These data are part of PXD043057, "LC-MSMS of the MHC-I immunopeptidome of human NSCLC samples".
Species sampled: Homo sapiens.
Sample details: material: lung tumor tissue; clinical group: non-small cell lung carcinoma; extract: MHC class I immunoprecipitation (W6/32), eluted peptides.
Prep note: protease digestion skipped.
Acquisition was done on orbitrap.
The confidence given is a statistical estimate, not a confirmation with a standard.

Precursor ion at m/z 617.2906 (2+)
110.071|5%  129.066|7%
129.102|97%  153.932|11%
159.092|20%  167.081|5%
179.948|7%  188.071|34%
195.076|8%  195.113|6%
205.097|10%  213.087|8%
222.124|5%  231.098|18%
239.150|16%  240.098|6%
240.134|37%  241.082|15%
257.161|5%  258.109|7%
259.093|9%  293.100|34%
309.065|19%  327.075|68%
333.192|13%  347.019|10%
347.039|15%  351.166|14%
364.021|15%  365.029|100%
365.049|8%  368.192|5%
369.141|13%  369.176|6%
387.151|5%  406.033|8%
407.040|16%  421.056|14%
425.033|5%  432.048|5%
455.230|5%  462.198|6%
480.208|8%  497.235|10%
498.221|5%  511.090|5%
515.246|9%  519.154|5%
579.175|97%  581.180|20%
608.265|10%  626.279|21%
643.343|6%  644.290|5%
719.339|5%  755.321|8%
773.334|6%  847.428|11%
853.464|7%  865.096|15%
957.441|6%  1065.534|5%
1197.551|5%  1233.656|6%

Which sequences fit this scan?
EEQKEEQKW (very high, 99%)

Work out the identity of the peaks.
y1	205.10
y2	333.19
y5	719.34
y6	847.43
b2	259.09
b3	387.15
b4	515.25
b5	644.29
b6	773.33
y5-H2O++	351.17
b2-H2O	241.08
b3-H2O	369.14
b4-H2O	497.24
b4-NH3	498.22
b5-H2O	626.28
b6-H2O	755.32
a2	231.10
imm(W)	159.09